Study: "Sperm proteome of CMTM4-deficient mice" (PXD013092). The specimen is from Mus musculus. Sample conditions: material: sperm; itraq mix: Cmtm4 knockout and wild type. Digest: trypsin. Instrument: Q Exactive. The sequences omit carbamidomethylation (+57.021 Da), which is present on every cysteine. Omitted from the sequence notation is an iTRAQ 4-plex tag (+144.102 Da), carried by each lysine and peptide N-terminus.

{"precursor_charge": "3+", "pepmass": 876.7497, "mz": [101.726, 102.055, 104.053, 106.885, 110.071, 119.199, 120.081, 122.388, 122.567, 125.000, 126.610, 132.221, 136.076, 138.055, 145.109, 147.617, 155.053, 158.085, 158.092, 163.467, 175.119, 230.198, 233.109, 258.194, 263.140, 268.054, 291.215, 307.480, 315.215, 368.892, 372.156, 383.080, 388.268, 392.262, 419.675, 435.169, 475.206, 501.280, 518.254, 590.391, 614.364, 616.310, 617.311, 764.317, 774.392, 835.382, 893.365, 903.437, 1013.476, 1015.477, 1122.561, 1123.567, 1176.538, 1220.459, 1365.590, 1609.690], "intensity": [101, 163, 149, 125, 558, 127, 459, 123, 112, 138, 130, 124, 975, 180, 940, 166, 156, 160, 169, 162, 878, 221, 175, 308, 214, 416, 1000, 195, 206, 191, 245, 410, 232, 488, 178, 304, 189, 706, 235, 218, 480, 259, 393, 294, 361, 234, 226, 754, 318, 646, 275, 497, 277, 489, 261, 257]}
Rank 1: LQDLCEMQLLYQNM[Oxidation]QEQQR (low, 60%); LQDLCEM[Oxidation]QLLYQNMQEQQR (very low, 25%)
These differ only in where the modification sits.
Protein: Coiled-coil domain-containing protein 136 (Ccdc136, Q3TVA9)
Species: Mus musculus
Interpreted peaks (first sequence): 102.055 immonium E, 104.053 immonium M, 136.076 immonium Y, 145.109 intact tag, 158.092 y1-NH3, 175.119 y1, 230.198 a1, 258.194 b1, 501.280 b3, 614.364 b4, 774.392 b5, 903.437 b6, 1013.476 y8-CH4SO, 1176.538 y9-CH4SO